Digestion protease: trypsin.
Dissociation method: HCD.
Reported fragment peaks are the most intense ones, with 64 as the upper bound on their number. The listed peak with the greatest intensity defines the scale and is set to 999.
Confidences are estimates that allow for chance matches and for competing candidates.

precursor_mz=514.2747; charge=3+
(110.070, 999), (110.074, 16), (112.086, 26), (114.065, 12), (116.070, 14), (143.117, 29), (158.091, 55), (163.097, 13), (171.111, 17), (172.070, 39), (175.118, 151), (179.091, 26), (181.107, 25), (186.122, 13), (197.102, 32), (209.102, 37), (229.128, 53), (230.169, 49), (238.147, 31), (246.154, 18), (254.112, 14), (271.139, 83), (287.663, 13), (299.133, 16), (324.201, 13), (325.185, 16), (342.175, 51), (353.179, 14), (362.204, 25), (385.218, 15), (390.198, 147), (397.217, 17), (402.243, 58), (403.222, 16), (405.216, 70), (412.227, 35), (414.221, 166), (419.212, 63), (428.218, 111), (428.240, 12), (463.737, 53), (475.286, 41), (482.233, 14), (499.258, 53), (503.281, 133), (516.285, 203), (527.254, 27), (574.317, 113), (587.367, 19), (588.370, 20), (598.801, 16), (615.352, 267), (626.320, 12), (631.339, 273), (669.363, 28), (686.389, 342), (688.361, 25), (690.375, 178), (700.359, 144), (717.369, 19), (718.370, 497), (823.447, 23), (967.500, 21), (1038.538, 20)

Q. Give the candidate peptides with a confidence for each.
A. (tmt)-C(cam)IAGSHAVNGVAR - high, 99%

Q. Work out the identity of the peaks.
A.
* 110.070 = Imm-H
* 112.086 = Imm-R-NH3
* 143.117 = AV-CO internal
* 158.091 = y1-NH3
* 171.111 = AV internal
* 172.070 = NG internal
* 175.118 = y1
* 181.107 = HA-CO internal
* 209.102 = HA internal
* 229.128 = y2-NH3
* 230.169 = cleaved tag
* 246.154 = y2
* 271.139 = VNG internal
* 342.175 = AVNG internal
* 362.204 = a1
* 385.218 = y4-NH3
* 390.198 = b1
* 402.243 = y4
* 412.227 = y8++
* 419.212 = b6-H2O++
* 428.218 = b6++
* 463.737 = b7++
* 475.286 = a2
* 499.258 = y5-NH3
* 503.281 = b2
* 516.285 = y5
* 574.317 = b3
* 598.801 = b10++
* 615.352 = y6
* 631.339 = b4
* 669.363 = y7-NH3
* 686.389 = y7
* 690.375 = a5
* 700.359 = b5-H2O
* 718.370 = b5
* 823.447 = y8
* 967.500 = y10
* 1038.538 = y11

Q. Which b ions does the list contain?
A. b1, b2, b3, b4, b5, b6, b7 and b10.

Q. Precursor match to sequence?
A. Calculation gives m/z 514.2787, hence an error of -7.8 ppm.